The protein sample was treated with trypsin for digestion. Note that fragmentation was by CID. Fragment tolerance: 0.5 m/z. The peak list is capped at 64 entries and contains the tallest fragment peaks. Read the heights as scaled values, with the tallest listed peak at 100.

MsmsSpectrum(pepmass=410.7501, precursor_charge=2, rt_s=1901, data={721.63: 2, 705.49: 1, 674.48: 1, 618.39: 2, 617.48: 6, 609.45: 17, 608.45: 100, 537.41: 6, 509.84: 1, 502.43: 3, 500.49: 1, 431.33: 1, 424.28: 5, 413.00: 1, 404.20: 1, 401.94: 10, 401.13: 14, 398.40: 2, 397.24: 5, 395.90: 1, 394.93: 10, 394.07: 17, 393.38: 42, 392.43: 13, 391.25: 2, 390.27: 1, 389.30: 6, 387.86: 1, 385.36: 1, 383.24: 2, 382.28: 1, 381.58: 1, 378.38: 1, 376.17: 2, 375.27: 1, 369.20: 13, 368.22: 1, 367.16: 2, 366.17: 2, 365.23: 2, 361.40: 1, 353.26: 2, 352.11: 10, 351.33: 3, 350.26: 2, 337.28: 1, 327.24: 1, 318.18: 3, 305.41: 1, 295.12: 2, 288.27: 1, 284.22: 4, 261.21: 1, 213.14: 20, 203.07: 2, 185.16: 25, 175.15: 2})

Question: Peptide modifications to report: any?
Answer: No modification to report.

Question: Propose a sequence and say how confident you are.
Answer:
- VIALYNK	secure

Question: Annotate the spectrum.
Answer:
- 185.16: a2
- 213.14: b2
- 284.22: b3
- 397.24: b4
- 398.40: b4+i
- 424.28: y3
- 537.41: y4
- 608.45: y5
- 609.45: y5+i

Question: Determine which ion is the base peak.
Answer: The ion observed at m/z 608.45 is y5. It represents the last 5 residues (ALYNK), charge 1+.